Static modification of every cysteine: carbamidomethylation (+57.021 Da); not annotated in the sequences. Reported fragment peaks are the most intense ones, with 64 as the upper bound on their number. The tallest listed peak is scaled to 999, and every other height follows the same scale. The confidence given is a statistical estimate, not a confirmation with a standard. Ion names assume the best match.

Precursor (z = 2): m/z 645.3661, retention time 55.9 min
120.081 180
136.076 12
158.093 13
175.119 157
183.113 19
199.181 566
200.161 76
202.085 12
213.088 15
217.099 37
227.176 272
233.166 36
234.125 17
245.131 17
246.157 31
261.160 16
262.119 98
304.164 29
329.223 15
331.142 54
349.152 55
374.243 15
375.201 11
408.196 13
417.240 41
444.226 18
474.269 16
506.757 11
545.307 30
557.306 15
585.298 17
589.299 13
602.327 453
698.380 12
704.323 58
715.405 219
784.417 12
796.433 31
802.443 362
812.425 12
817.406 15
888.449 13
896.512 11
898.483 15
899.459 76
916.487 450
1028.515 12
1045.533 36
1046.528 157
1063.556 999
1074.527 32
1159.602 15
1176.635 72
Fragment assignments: 175.119 is y(1)+ +R | 304.164 is y(2)+ +E | 417.240 is y(3)+ +L | 545.307 is y(4)+ +Q | 602.327 is y(5)+ +G | 715.405 is y(6)+ +I | 802.443 is y(7)+ +S | 916.487 is y(8)+ +N | 1063.556 is y(9)+ +F | 1176.635 is y(10)+ +I | 227.176 is b(2)+ +II | 374.243 is b(3)+ +F | 158.093 is y(1)-NH3+ | 585.298 is y(5)-NH3+ | 698.380 is y(6)-NH3+ | 898.483 is y(8)-H2O+ | 899.459 is y(8)-NH3+ | 1045.533 is y(9)-H2O+ | 1046.528 is y(9)-NH3+ | 1159.602 is y(10)-NH3+ | 557.306 is b(5)-H2O+ | 199.181 is a(2)+ | 202.085 is int. NS | 233.166 is int. IF-CO | 234.125 is int. FN-CO | 261.160 is int. IF | 262.119 is int. FN | 331.142 is int. FNS-H2O | 349.152 is int. FNS | 375.201 is int. IFN | 120.081 is F immonium
Top candidate: IIFNSIGQLER (confidence 0.99)
Modified residues: none | Calculated mass: 1288.7139 Da | Bond coverage: 10 of 10 | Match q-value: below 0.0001 | From protein: Carboxynorspermidine/carboxyspermidine decarboxylase (nspC, Q57F25)

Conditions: The sample material stems from Brucella abortus. Sample conditions: strain: 104-M; material: cells. Proteolysis: trypsin. Run on Q Exactive.